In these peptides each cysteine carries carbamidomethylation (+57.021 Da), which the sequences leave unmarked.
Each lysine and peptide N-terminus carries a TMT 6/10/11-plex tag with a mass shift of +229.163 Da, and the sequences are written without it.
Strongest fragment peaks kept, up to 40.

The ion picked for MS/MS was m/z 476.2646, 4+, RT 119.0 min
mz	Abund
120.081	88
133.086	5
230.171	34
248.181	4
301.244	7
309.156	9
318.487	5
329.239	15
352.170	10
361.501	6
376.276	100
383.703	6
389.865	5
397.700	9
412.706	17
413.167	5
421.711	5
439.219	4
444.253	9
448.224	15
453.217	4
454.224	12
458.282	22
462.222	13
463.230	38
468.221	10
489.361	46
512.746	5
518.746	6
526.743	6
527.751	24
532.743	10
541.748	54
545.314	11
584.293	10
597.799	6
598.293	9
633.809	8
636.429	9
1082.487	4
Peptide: DLCSVMAPYFLK
Est. probability: 0.90
Could also be: none close
Modified residues: only the fixed ones | Calculated monoisotopic mass: 1901.0197 Da | Share of listed intensity explained: 45% | Bonds covered: 4 of 11 | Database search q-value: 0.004 | Organism: Mus musculus | Residues whose order the peaks leave open: D1-L2, C3-Y9
Peaks accounted for: y1 at 376.28, y2 at 489.36, y3 at 636.43, b2 at 458.28, imm F at 120.08, intact tag at 230.17

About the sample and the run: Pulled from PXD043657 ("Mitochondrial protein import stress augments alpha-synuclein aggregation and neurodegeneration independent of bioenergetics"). The sample derives from Mus musculus. Triton X-100 insoluble spinal cord fraction, EasyPep trypsin/Lys-C digestion, TMT labelling, pooled, high-pH reversed-phase fractionation into 8 fractions, 135 min nanoLC gradient, Orbitrap Fusion Lumos, MS2 at 50k resolution. Conditions of this sample: material: spinal cord, Triton X-100 insoluble fraction; extract: 0.5% Triton X-100 insoluble fraction. enzyme=trypsin. For these measurements the instrument was Orbitrap Fusion Lumos.